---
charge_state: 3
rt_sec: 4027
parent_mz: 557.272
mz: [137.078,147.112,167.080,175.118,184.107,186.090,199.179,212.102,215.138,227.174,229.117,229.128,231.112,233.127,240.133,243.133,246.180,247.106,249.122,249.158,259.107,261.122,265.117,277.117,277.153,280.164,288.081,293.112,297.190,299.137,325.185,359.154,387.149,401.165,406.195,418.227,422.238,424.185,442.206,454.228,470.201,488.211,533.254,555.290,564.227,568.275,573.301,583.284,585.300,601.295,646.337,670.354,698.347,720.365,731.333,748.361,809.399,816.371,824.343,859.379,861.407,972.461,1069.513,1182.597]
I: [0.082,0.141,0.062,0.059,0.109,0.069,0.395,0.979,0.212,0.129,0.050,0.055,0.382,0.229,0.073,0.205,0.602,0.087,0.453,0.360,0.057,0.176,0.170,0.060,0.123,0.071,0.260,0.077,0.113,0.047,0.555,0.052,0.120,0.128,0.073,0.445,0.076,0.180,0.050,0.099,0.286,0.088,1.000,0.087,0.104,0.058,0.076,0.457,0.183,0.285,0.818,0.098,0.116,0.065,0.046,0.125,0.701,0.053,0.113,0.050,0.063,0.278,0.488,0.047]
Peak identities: y1+ at 147.112, y2+ at 246.180, y4+ at 418.227, y5+ at 533.254, y6+ at 646.337, y7+ at 809.399, y8+ at 972.461, y9+ at 1069.513, y10+ at 1182.597, b2+ at 277.117, b4+ at 488.211, b5+ at 601.295, b6+ at 698.347, b7+ at 861.407, b2-H2O+ at 259.107, b4-H2O+ at 470.201, b5-H2O+ at 583.284, a2+ at 249.122, a5+ at 573.301, a6+ at 670.354, int. PN-CO at 184.107, int. PN at 212.102, int. ID at 229.117, int. PY-CO at 233.127, int. YI-CO at 249.158, int. PY at 261.122, int. YI at 277.153, int. DGD at 288.081, int. PNL at 325.185, int. DGDV at 387.149, int. IDGD at 401.165, int. PNLP at 422.238, int. PYY at 424.185, int. PNLPY at 585.300, int. PNLPYY at 748.361
Shortlist:
- EFPNLPYYIDGDVK | 99%
Theoretical neutral mass: 1668.8035 Da; Share of listed intensity explained: 76%; Cleavages seen: 10 of 13; Protein: Glutathione S-transferase class-mu 26 kDa isozyme (P08515); Peptide ends: one end was not made by the enzyme; Order taken from the database: E1-F2, P3-N4, G11-D12

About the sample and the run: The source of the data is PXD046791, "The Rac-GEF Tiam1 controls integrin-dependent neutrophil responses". Taxon: Mus musculus. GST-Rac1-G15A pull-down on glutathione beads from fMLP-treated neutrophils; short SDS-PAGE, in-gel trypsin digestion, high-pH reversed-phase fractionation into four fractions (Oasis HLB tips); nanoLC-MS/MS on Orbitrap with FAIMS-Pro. Experimental condition: material: neutrophils; treatment: fMLP; bait GST-Rac1-G15A; extract: GST-Rac1-G15A pull-down, high-pH reversed-phase fractions. The proteins underwent trypsin digestion. Precursors were fragmented using HCD; instrument: Orbitrap Fusion Lumos.